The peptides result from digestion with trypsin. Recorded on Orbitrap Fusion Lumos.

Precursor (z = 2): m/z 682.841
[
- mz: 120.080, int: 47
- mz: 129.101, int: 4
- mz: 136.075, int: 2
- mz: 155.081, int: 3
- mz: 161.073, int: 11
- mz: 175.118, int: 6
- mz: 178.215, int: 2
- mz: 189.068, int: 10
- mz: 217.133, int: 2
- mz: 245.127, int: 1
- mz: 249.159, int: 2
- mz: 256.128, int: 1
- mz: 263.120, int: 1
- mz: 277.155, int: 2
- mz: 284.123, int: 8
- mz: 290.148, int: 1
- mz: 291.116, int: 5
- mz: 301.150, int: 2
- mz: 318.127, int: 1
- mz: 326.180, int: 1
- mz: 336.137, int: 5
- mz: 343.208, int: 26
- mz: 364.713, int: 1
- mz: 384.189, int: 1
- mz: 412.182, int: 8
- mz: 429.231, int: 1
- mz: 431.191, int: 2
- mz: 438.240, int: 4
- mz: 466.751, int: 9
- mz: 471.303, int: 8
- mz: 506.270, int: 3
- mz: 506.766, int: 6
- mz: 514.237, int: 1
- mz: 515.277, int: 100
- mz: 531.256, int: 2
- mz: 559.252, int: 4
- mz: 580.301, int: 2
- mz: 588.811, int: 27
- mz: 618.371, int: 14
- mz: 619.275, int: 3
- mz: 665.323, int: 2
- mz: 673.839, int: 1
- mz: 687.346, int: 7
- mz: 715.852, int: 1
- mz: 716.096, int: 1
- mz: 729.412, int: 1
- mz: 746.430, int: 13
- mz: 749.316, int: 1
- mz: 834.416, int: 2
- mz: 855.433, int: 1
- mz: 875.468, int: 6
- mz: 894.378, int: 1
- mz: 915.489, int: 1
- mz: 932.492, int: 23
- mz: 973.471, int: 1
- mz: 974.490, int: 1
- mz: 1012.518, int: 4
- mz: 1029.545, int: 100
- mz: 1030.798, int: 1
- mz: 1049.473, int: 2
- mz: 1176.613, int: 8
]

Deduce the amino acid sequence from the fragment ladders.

The precursor ion at m/z 682.841 carries charge 2+, so its neutral mass is 1363.667 Da.

y series, C-terminal residue first, counted from water plus a proton (19.018):
y1 175.118: +156.100 = R
y3 343.208: +168.090 = tentatively A + P, order unknown
y4 471.303: +128.095 = K
y5 618.371: +147.068 = F
y6 746.430: +128.059 = Q
y7 875.468: +129.038 = E
y8 932.492: +57.024 = G
y9 1029.545: +97.053 = P
y10 1176.613: +147.068 = F
Interval from the last y ion to the full peptide (MH+): 188.06 = tentatively G + M, or S + T, order unknown

The b series is read from the N-terminus and starts from a proton (1.007):
b2 189.068: +188.061 = tentatively G + M, or S + T, order unknown
b3 336.137: +147.069 = F
b(n) 894.378: +558.241 = an unresolved gap

That gives {188.061}FPGEQFK{168.090}R; these steps do not settle the rest.

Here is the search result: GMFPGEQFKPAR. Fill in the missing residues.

- GM: calculated 188.062, observed 188.061
- PA: calculated 168.090, observed 168.090
The whole peptide comes to 1363.671 Da, against 1363.667 measured.

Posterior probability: 99%
What each peak is:
m/z 515.277: y9++
m/z 1029.545: y9
m/z 120.080: immonium F
m/z 588.811: y10++
m/z 343.208: y3
m/z 932.492: y8
m/z 618.371: y5
m/z 746.430: y6
m/z 161.073: a2
m/z 189.068: b2
m/z 466.751: y8++
m/z 471.303: y4
m/z 412.182: internal-PGEQ
m/z 284.123: internal-PGE
m/z 1176.613: y10
m/z 687.346: internal-PGEQFK
m/z 175.118: y1
m/z 875.468: y7
m/z 506.766: y9-NH3++
m/z 336.137: b3
m/z 559.252: internal-PGEQF
m/z 438.240: y7++
m/z 1012.518: y9-NH3
m/z 155.081: internal-PG
m/z 506.270: y9-H2O++
m/z 431.191: internal-FPGE
m/z 580.301: y10-NH3++
m/z 217.133: internal-FP-CO
m/z 894.378: b8
m/z 429.231: y7-H2O++
m/z 245.127: internal-FP
m/z 673.839: p-H2O++
m/z 326.180: y3-NH3
m/z 318.127: b3-H2O